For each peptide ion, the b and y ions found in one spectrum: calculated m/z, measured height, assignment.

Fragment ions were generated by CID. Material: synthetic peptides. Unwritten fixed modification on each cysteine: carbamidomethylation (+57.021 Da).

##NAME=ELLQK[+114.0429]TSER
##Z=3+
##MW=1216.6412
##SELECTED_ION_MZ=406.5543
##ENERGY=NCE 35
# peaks
• 175.119, 4 y1
• 196.100, 3 y3(2+)
• 243.134, 5 b2
• 246.624, 5 y4(2+)
• 304.162, 18 y2
• 363.711, 3 b5(2+)
• 367.693, 100 y5(2+)
• 391.194, 67 y3
• 414.235, 2 b6(2+)
• 431.723, 19 y6(2+)
• 457.751, 2 b7(2+)
• 484.277, 4 b4
• 488.265, 21 y7(2+)
• 492.241, 37 y4
• 522.272, 3 b8(2+)
• 544.807, 3 y8(2+)

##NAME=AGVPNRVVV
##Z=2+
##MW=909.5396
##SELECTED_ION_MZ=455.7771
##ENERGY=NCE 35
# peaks
• 217.155, 7 y2
• 228.134, 17 b3
• 342.214, 88 y6(2+)
• 347.703, 4 b7(2+)
• 391.748, 7 y7(2+)
• 397.238, 100 b8(2+)
• 420.259, 1 y8(2+)
• 586.367, 1 y5
• 595.331, 2 b6
• 683.420, 56 y6
• 694.399, 15 b7
• 793.468, 18 b8

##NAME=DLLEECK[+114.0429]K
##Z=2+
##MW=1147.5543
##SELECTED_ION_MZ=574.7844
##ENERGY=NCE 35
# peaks
• 229.118, 36 b2
• 339.666, 3 y4(2+)
• 342.202, 20 b3
• 389.251, 6 y2
• 404.187, 5 y5(2+)
• 460.729, 100 y6(2+)
• 471.245, 11 b4
• 549.281, 30 y3
• 600.288, 5 b5
• 678.324, 64 y4
• 760.318, 2 b6
• 807.367, 100 y5
• 920.451, 36 y6
• 1002.456, 9 b7

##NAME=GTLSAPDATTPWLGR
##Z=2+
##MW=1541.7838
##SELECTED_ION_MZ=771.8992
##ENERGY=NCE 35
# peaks
• 232.140, 1 y2
• 345.224, 1 y3
• 430.230, 9 b5
• 557.288, 11 y10(2+)
• 592.807, 6 y11(2+)
• 628.357, 26 y5
• 636.323, 4 y12(2+)
• 642.309, 1 b7
• 692.865, 4 y13(2+)
• 713.346, 3 b8
• 729.404, 10 y6
• 743.388, 3 y14(2+)
• 814.394, 2 b9
• 830.452, 9 y7
• 901.489, 3 y8
• 915.442, 7 b10
• 1016.516, 2 y9
• 1113.569, 100 y10
• 1184.606, 6 y11
• 1271.638, 4 y12
• 1311.658, 3 b13

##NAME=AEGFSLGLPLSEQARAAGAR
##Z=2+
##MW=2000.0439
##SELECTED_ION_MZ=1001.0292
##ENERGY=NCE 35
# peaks
• 303.178, 1 y3
• 374.215, 1 y4
• 445.252, 6 y5
• 601.353, 1 y6
• 605.293, 2 b6
• 613.834, 7 y12(2+)
• 662.314, 2 b7
• 670.376, 4 y13(2+)
• 672.390, 1 y7
• 698.886, 5 y14(2+)
• 755.428, 6 y15(2+)
• 775.398, 2 b8
• 798.944, 6 y16(2+)
• 800.449, 8 y8
• 872.451, 4 b9
• 878.455, 1 b18(2+)
• 900.989, 100 y18(2+)
• 913.973, 2 b19(2+)
• 929.491, 2 y9
• 965.511, 3 y19(2+)
• 1016.523, 1 y10
• 1226.660, 8 y12
• 1396.766, 2 y14
• 1556.807, 2 b15
• 1627.844, 1 b16
• 1826.940, 5 b19

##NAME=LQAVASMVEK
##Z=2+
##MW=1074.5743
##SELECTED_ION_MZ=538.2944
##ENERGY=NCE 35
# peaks
• 242.150, 40 b2
• 276.155, 2 y2
• 313.187, 18 b3
• 375.224, 2 y3
• 412.255, 12 b4
• 481.752, 7 y9(2+)
• 483.293, 5 b5
• 506.264, 6 y4
• 570.325, 1 b6
• 593.296, 12 y5
• 664.333, 32 y6
• 701.365, 1 b7
• 763.402, 26 y7
• 800.433, 1 b8
• 834.439, 100 y8
• 929.476, 3 b9
• 962.498, 1 y9

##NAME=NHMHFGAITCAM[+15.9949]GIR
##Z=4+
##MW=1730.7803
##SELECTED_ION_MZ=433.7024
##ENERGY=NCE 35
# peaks
• 173.116, 5 y3(2+)
• 174.074, 1 b4(3+)
• 175.119, 9 y1
• 246.634, 18 y4(2+)
• 252.109, 2 b2
• 260.608, 1 b4(2+)
• 282.152, 24 y5(2+)
• 288.203, 6 y2
• 334.142, 2 b5(2+)
• 337.161, 12 b9(3+)
• 345.224, 100 y3
• 362.167, 11 y6(2+)
• 390.504, 7 b10(3+)
• 398.171, 6 b7(2+)
• 412.691, 6 y7(2+)
• 414.183, 44 b11(3+)
• 454.713, 21 b8(2+)
• 463.195, 89 b12(3+)
• 482.202, 12 b13(3+)
• 492.260, 93 y4
• 494.233, 7 y13(3+)
• 504.752, 46 y9(2+)
• 505.237, 36 b9(2+)
• 520.208, 11 b4
• 533.263, 1 y10(2+)
• 539.920, 65 y14(3+)
• 563.297, 42 y5
• 585.253, 69 b10(2+)
• 606.797, 4 y11(2+)
• 620.771, 89 b11(2+)
• 694.289, 2 b12(2+)
• 723.328, 13 y6
• 724.298, 4 b6

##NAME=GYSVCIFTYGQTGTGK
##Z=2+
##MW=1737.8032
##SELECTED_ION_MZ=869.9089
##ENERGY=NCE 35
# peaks
• 305.182, 1 y3
• 308.124, 3 b3
• 362.203, 8 y4
• 407.193, 4 b4
• 463.251, 13 y5
• 530.259, 1 y10(2+)
• 567.223, 4 b5
• 591.310, 14 y6
• 648.331, 85 y7
• 666.816, 6 y12(2+)
• 680.307, 16 b6
• 716.350, 9 y13(2+)
• 759.867, 8 y14(2+)
• 811.394, 42 y8
• 827.376, 20 b7
• 841.398, 17 y15(2+)
• 912.442, 58 y9
• 928.423, 10 b8
• 1059.510, 100 y10
• 1091.487, 20 b9
• 1148.508, 4 b10
• 1172.595, 35 y11
• 1276.567, 11 b11
• 1332.625, 49 y12
• 1377.614, 7 b12
• 1431.694, 3 y13
• 1434.636, 4 b13
• 1518.726, 3 y14
• 1535.683, 6 b14
• 1592.705, 2 b15

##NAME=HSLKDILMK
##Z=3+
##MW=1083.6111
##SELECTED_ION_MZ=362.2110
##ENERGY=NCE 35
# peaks
• 139.580, 3 y2(2+)
• 147.113, 52 y1
• 169.595, 3 b3(2+)
• 225.098, 33 b2
• 233.642, 15 b4(2+)
• 252.664, 6 y4(2+)
• 278.153, 29 y2
• 291.156, 71 b5(2+)
• 310.178, 12 y5(2+)
• 338.182, 33 b3
• 347.698, 41 b6(2+)
• 374.225, 6 y6(2+)
• 391.237, 100 y3
• 404.240, 24 b7(2+)
• 430.767, 11 y7(2+)
• 466.277, 26 b4
• 469.760, 53 b8(2+)
• 474.283, 47 y8(2+)
• 504.321, 50 y4
• 581.304, 9 b5
• 619.348, 44 y5
• 694.388, 6 b6
• 747.443, 3 y6
• 807.472, 5 b7

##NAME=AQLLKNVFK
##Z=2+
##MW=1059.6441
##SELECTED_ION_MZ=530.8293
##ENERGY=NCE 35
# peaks
• 200.103, 40 b2
• 277.687, 2 b5(2+)
• 294.181, 1 y2
• 313.187, 23 b3
• 318.197, 5 y5(2+)
• 334.708, 1 b6(2+)
• 374.739, 5 y6(2+)
• 384.242, 5 b7(2+)
• 393.250, 1 y3
• 426.271, 5 b4
• 431.281, 18 y7(2+)
• 457.777, 2 b8(2+)
• 495.311, 24 y8(2+)
• 507.293, 6 y4
• 554.366, 1 b5
• 635.388, 35 y5
• 668.409, 1 b6
• 748.472, 61 y6
• 861.556, 100 y7
• 914.546, 4 b8

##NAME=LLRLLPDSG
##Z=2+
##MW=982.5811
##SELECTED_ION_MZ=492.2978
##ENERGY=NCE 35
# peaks
• 163.071, 2 y2
• 227.175, 1 b2
• 353.752, 3 b6(2+)
• 375.151, 65 y4
• 383.277, 5 b3
• 411.266, 4 b7(2+)
• 454.782, 37 b8(2+)
• 601.319, 2 y6
• 609.445, 100 b5
• 757.420, 3 y7
• 821.524, 10 b7

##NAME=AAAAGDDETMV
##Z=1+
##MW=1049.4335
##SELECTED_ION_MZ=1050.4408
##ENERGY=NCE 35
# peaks
• 457.204, 5 b6
• 572.231, 5 b7
• 594.244, 2 y5
• 701.274, 15 b8
• 766.292, 14 y7
• 802.321, 37 b9
• 837.329, 24 y8
• 908.367, 27 y9
• 933.362, 100 b10
• 979.404, 3 y10